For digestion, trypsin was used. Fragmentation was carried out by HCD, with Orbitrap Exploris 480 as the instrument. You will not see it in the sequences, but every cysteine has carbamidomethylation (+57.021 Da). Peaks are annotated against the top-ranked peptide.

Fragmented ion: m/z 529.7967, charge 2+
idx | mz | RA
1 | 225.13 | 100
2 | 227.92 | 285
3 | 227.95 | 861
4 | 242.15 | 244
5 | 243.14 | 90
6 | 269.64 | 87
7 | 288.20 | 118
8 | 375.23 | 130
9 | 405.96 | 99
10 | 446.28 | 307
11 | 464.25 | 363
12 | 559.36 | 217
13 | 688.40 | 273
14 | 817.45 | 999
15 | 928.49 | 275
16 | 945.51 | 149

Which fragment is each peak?
b2-NH3 (225.13), b2 (242.15), y3 (375.23), y4 (446.28), y8-H2O++ (464.25), y5 (559.36), y6 (688.40), y7 (817.45), y8-NH3 (928.49), y8 (945.51)

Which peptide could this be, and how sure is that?
IQEELATVR
Certainty: 99%

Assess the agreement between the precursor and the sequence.
Expected m/z 529.7957; deviation +2.0 ppm.

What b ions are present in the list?
b2.